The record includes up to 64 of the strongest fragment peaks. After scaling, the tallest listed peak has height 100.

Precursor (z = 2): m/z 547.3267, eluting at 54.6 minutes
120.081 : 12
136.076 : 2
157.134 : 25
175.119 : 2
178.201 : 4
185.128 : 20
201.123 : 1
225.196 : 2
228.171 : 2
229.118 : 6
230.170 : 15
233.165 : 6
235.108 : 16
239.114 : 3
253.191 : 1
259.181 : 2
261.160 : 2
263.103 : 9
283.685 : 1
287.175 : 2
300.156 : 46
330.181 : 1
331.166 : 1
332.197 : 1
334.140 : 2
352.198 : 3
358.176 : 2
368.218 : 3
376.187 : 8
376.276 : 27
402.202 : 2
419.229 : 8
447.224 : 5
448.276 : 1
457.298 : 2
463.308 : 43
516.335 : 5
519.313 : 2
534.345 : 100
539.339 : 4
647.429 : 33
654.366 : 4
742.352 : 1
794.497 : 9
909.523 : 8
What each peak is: y_1 (376.276), y_2 (463.308), y_3 (534.345), y_4 (647.429), y_5 (794.497), y_6 (909.523), b_2 (185.128), b_3 (300.156), b_4 (447.224), y_3-18 (516.335), a_2 (157.134), a_4 (419.229), int. LD-28 (201.123), int. LD (229.118), int. FI-28 (233.165), int. DF-28 (235.108), int. FI (261.160), int. DF (263.103), int. FIA (332.197), int. LDF (376.187), F immonium (120.081), whole tag (230.170)
Call: ALDFIASK(+229.16)
Match confidence: 99%
PTMs: a TMT 6/10/11-plex tag on K8 | Calculated mass: 1092.6382 Da | Mass error: +0.6 ppm | Bonds covered: 6 of 7 | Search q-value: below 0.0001 | Order not fixed by the main ion series: A1-L2

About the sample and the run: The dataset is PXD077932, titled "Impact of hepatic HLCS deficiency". Sample organism: Mus musculus. Sample details: run type: fraction series; material: liver; genotype: Hlcs floxed; time: 24 h fasted; tmt mix: eGFP-injected control and iCre-injected Hlcs liver knockout; fraction: 3. Protein cleavage by trypsin. Acquired on Orbitrap Fusion Lumos with HCD.